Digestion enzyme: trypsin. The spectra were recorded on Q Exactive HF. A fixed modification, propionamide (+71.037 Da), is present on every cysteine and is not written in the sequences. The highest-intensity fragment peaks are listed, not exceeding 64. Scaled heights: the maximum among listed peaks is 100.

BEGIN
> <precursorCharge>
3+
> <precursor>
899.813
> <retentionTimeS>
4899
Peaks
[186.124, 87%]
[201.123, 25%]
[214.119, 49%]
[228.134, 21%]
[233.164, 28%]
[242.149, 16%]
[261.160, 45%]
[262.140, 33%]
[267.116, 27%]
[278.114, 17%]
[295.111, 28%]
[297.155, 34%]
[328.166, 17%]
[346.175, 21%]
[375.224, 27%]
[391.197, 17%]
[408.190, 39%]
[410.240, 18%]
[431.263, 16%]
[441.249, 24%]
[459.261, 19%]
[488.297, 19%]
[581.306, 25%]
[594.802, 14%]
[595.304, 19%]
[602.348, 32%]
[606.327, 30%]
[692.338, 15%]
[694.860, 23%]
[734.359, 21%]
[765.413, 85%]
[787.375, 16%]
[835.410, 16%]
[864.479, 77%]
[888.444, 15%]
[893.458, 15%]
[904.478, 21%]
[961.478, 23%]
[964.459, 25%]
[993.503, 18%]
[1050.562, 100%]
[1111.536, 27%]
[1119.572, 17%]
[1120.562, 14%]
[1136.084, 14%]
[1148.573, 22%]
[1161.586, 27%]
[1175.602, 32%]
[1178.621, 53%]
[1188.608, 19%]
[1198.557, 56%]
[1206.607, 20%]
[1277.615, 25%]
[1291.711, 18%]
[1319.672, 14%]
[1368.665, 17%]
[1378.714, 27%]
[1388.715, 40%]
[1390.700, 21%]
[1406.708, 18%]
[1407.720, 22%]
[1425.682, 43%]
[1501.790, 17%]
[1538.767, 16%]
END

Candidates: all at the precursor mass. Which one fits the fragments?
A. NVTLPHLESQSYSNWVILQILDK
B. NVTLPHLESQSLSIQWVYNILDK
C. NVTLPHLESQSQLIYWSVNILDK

The peptide is NVTLPHLESQSLSIQWVYNILDK (B).

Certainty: 99%
Ions assigned: 186.124 -> a2 | 201.123 -> internal VT | 214.119 -> b2 | 228.134 -> internal NI | 242.149 -> internal IQ | 262.140 -> y2 | 278.114 -> internal YN | 297.155 -> b3-H2O | 375.224 -> y3 | 391.197 -> internal YNI | 410.240 -> b4-H2O | 581.306 -> y9-NH3++ | 594.802 -> b11-H2O++ | 595.304 -> b11-NH3++ | 602.348 -> y5 | 692.338 -> internal PHLESQ | 694.860 -> b13-H2O++ | 765.413 -> y6 | 864.479 -> y7 | 904.478 -> b8 | 1050.562 -> y8 | 1119.572 -> b10 | 1161.586 -> y9-NH3 | 1178.621 -> y9 | 1188.608 -> b11-H2O | 1206.607 -> b11 | 1291.711 -> y10 | 1319.672 -> b12 | 1378.714 -> y11 | 1388.715 -> b13-H2O | 1406.708 -> b13 | 1407.720 -> b13 13C | 1501.790 -> b14-H2O